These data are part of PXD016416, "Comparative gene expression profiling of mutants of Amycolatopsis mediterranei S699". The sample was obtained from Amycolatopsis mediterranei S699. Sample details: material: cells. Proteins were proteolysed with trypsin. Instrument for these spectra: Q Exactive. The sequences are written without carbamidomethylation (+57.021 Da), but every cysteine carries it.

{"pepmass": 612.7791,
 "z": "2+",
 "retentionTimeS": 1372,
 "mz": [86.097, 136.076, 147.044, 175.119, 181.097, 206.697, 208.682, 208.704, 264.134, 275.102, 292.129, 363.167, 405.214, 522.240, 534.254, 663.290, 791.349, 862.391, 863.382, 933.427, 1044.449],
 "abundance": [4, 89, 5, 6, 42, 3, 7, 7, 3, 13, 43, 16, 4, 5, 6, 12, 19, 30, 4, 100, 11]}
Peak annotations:
175.12: y1 +R
405.21: y3 +TE
534.25: y4 +E
663.29: y5 +E
791.35: y6 +Q
862.39: y7 +A
933.43: y8 +A
292.13: b2 +YQ
363.17: b3 +A
1044.45: y9-NH3
522.24: y9-H2O 2+
275.10: b2-NH3
264.13: a2
136.08: immonium Y
Matches:
  YQAAQEETER: 0.99
Mods: none
Chemical formula: C50H77N15O21
Monoisotopic mass: 1223.5418 Da
Mass error: +1.5 ppm
Share of listed intensity explained: 83%
Cleavages seen: 7 of 9
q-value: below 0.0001
Protein match: YbaB/EbfC DNA-binding family protein (RAM_26665, A0A9R0P059)
Position in protein: 35-44
Taxon: Amycolatopsis mediterranei
Neutral mass: 1223.544 Da
Residues the ladder does not order: Y1-Q2, T8-E9